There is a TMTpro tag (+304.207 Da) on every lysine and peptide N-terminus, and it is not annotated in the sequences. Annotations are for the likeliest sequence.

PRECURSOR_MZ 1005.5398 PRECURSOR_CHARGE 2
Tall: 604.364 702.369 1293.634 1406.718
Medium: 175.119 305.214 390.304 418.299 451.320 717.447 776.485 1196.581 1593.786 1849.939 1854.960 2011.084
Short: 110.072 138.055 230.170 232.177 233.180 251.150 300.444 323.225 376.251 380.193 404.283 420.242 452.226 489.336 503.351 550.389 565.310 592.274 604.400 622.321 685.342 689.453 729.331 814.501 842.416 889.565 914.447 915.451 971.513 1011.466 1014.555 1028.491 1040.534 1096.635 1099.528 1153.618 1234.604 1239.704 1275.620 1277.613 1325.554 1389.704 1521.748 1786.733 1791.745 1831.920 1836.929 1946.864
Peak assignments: y1 +R 175.119; y4 +GGY 452.226; y5 +I 565.310; y6 +H 702.369; y8 +PD 914.447; y9 +N 1028.491; y10 +A 1099.528; y11 +P 1196.581; y12 +P 1293.634; y13 +L 1406.718; y14 +D 1521.748; b1 +I 418.299; b2 +A 489.336; b3 +D 604.364; b4 +L 717.447; b5 +P 814.501; b8 +PAN 1096.635; y6-NH3 685.342; y9-NH3 1011.466; y12-H2O 1275.620; y13-NH3 1389.704; a1 390.304; a4 689.453; int HI 251.150; int PPAN 380.193; int PPANPD 592.274; Imm-H 110.072; tag ion 305.214
Suggested sequence: IADLPPANPDHIGGYR (prob. 0.99)
Mods: only the fixed ones | Monoisotopic mass: 2009.0655 Da | Matched intensity: 63% | From protein: Electrogenic aspartate/glutamate antiporter SLC25A12, mitochondrial (SLC25A12, O75746) | Position in protein: 625-640 | Organism: Homo sapiens

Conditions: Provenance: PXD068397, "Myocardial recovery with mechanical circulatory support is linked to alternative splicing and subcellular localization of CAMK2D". The material is from Homo sapiens. Cleaved with trypsin. The measurements were made on Q Exactive HF-X. Note that fragments of known charge are reported as if singly charged.